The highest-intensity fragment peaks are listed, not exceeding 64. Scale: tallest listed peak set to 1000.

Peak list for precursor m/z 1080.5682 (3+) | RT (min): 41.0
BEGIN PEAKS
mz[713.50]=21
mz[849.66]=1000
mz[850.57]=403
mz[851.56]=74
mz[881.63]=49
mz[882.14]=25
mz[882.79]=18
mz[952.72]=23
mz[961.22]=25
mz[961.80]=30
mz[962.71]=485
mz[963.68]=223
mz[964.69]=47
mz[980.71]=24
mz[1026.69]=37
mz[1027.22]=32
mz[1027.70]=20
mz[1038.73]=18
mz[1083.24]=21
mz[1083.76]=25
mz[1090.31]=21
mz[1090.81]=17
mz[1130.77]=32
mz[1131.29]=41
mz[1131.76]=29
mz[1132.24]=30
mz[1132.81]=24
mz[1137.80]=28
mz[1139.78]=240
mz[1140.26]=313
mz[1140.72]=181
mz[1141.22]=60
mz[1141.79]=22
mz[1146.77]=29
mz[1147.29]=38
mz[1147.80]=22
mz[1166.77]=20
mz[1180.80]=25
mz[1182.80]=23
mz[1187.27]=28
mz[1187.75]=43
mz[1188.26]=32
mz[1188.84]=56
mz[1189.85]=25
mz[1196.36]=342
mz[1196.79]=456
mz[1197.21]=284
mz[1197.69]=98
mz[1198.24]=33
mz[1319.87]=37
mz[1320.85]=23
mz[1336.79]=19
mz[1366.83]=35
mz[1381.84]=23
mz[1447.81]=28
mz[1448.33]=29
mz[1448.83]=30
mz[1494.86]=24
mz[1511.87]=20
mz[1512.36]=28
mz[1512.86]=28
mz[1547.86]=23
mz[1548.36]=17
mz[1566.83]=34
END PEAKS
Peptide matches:
1. EQGLEVKPVGEAVAEADVVMILLPDQYQAK, probability 90%
Modified residues: none; Molecular formula: C144H235N35O47S; Theoretical neutral mass: 3238.6795 Da; Precursor error: +1.0 ppm; Intensity explained: 49%; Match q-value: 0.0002; Observed mass: 3238.683 Da; Stretches of unproven order: E1-P8, G10-E11, A12-V13, A14-V19, P24-Q28, A29-K30
Ion assignments: {"849.66": "y7", "850.57": "y7 isotope", "881.63": "b8", "961.22": "b19(2+)", "962.71": "y8", "980.71": "b9", "1026.69": "b20(2+)", "1083.24": "b21(2+)", "1139.78": "b22(2+)", "1166.77": "b11", "1188.84": "y10", "1189.85": "y10 isotope", "1196.36": "b23(2+)", "1336.79": "b13", "1511.87": "b28(2+)"}

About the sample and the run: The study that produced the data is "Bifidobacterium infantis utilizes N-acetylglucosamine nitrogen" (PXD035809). Species in the dataset: Bifidobacterium longum subsp. infantis and Bifidobacterium longum subsp. infantis ATCC 15697 = JCM 1222 = DSM 20088. Recorded for this sample: strain: ATCC 15697 (UMA 272); material: cells; medium: modified MRS with L-cysteine 0.03% only; time: mid-exponential phase. The proteins underwent trypsin digestion. Which instrument? Orbitrap Fusion. Fragment tolerance: 0.5 m/z.